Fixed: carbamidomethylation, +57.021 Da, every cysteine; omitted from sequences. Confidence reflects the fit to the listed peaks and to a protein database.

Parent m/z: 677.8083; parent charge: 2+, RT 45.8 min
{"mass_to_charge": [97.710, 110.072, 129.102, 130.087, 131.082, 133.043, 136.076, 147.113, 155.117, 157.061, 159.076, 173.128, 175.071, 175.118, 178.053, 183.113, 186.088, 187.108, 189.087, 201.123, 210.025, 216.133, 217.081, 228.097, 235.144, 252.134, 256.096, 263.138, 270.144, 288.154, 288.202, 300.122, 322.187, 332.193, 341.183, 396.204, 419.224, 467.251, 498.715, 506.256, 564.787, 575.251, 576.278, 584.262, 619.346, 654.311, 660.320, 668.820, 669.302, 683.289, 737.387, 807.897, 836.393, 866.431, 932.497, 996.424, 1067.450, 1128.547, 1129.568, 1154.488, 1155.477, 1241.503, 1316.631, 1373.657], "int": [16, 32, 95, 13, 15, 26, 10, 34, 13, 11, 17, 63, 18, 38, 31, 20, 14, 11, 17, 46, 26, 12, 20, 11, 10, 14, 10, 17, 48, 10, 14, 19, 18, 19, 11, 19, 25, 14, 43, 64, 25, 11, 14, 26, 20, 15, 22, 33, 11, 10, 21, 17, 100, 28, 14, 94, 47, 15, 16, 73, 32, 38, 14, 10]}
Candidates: {"LSSACCGLSSGQK": "99%"}
Modifications: only the fixed ones
Molecular formula: C52H91N17O21S2
Calculated mass: 1353.6017 Da
Bond coverage: 9 of 12
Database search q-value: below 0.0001
Protein's organism: Homo sapiens
Measured neutral mass: 1353.602 Da
Residues the ladder does not order: L1-S2, C6-G7, G11-Q12
Peak identities: 129.102 y1-H2O, 130.087 y1-NH3, 131.082 int(SA-CO), 133.043 immonium C(cam), 147.113 y1, 157.061 int(SS-H2O), 159.076 int(SA), 173.128 a2, 175.071 int(SS), 183.113 b2-H2O, 186.088 int(GQ), 201.123 b2, 270.144 b3-H2O, 288.154 b3, 332.193 y3, 341.183 b4-H2O, 419.224 y4, 498.715 y9++, 506.256 y5, 619.346 y6, 836.393 y8, 996.424 y9, 1067.450 y10, 1154.488 y11

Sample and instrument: Species in the dataset: Homo sapiens and Mus musculus. The peptides come from proteins digested with trypsin. The peptides were measured on Q Exactive.